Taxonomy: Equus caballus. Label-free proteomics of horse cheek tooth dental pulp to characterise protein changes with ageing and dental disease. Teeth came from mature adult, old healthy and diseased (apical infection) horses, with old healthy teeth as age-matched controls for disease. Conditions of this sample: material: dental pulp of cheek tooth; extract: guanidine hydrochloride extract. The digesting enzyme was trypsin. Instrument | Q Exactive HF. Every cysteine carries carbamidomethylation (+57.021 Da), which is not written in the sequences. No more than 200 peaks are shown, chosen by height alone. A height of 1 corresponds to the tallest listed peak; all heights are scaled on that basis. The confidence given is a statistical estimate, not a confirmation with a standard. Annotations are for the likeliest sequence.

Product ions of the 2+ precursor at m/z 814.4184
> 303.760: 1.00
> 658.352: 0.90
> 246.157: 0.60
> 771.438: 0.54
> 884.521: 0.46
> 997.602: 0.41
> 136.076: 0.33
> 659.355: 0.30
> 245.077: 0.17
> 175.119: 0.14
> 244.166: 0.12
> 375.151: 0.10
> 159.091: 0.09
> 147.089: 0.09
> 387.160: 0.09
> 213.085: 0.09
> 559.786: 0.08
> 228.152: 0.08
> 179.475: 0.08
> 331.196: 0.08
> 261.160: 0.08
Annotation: 175.12 [y1 +R] | 246.16 [y2 +A] | 658.35 [y6] | 771.44 [y7 +L] | 884.52 [y8 +L] | 997.60 [y9 +L] | 245.08 [b2 +DE] | 387.16 [internal-NSGQ] | 659.36 [y6 M+1]
Top hit: DENSGQLLLPLSDAR [almost certain, 99%]
Calculated mass: 1626.8213 Da
Share of listed intensity explained: 62%
Bond coverage: 7 of 14
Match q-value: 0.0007
From protein: Plectin (PLEC, A0A9L0RSR0)
Location: 4097-4111